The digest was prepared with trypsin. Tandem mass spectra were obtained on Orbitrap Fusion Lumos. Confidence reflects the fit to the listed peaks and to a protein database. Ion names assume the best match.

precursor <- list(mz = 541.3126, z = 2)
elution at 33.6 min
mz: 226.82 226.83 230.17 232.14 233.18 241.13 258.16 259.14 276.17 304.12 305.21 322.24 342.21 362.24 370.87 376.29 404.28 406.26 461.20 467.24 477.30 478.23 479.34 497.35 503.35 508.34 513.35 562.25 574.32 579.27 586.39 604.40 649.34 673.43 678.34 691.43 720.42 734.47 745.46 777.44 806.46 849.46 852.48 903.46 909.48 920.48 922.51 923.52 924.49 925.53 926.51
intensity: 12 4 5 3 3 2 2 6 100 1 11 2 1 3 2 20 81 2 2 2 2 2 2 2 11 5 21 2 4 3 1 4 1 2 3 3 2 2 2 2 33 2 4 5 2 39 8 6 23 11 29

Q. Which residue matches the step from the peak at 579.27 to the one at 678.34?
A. The residue matching the gap of 99.07 is valine (V), residue mass 99.07.

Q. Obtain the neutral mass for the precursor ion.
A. The calculation (m/z − 1.00728) × 2 returns 1080.611 Da.

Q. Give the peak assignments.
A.
- y2-H2O, 258.16
- y2-NH3, 259.14
- y2, 276.17
- internal TSD, 304.12
- cleaved tag, 305.21
- a1, 376.29
- b1, 404.28
- y4-NH3, 461.20
- y4, 478.23
- b2, 503.35
- y5-NH3, 562.25
- y5, 579.27
- b3-H2O, 586.39
- b3, 604.40
- b4-H2O, 673.43
- y6, 678.34
- b4, 691.43
- b5, 806.46

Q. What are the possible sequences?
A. [+304.2071]-VVTSDTR (confidence 98%)

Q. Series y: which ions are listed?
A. y2, y4, y5 and y6.

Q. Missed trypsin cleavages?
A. Missed cleavages: none.

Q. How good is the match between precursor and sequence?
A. The theoretical m/z is 541.3123, which gives an error of +0.6 ppm.

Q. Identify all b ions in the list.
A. b1, b2, b3, b4 and b5.